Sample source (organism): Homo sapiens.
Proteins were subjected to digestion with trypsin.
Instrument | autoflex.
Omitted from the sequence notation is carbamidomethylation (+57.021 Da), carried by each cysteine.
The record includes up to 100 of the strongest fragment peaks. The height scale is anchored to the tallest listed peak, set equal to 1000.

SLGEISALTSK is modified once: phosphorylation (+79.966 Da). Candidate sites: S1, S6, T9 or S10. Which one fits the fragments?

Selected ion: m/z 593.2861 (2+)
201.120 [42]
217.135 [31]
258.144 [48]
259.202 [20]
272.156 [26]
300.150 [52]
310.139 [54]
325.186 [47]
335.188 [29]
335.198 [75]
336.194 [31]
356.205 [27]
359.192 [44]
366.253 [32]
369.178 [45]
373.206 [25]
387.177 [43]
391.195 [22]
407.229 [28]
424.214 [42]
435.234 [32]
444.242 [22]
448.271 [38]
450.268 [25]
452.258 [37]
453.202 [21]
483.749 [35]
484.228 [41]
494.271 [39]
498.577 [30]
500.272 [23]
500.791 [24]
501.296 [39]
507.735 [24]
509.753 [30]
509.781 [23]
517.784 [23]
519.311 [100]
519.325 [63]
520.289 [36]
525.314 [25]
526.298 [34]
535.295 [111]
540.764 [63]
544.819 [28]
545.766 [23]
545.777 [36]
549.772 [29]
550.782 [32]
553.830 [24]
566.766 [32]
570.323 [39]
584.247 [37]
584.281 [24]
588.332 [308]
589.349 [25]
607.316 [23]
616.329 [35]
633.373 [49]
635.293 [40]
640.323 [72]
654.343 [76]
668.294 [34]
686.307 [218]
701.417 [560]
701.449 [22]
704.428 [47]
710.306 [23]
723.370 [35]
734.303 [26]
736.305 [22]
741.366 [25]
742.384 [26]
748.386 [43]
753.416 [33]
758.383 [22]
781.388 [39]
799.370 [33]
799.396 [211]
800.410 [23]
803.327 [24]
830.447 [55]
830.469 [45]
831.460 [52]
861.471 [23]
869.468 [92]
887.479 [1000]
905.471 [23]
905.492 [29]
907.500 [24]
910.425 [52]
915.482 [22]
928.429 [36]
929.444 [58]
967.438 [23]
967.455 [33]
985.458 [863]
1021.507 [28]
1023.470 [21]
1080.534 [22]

The modification lies on S6, hence SLGEIS[Phospho]ALTSK. y3 at 335.188, y4 at 448.271 and y5 at 519.311: consistent with S6, not with T9. What is seen for y3 at 335.188, y4 at 448.271 and y5 at 519.311 fits S6 and does not fit S10. A modification at S6 accounts for y6 at 686.307, y7 at 799.396 and y9 at 985.458, whereas one at S1 does not.

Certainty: confident, 99%
Identified fragments: y3 +TSK 335.188, y4 +L 448.271, y5 +A 519.311, y6 +S[Phospho] 686.307, y7 +I 799.396, y8 +E 928.429, y9 +G 985.458, y10 2+ +L 549.772, b2 +SL 201.120, b3 +G 258.144, b4 +E 387.177, b5 +I 500.272, y5-H2O 501.296, y6-H3PO4 588.332, y6-H2O 668.294, y7-H3PO4 701.417, y7-H2O 781.388, y7-H2O 2+ 391.195, y8-H3PO4 830.469, y8-H2O 910.425, y9-H3PO4 887.479, y9-H2O 967.455, y9-H3PO4 2+ 444.242, y9-H2O 2+ 484.228, y10-H2O 1080.534, y10-H3PO4 2+ 500.791, y10-H2O 2+ 540.764, b4-H2O 369.178, b7-H3PO4 640.323, b8-H3PO4 753.416, a4 359.192, precursor-H2O 2+ 584.281, int(ALTS) 373.206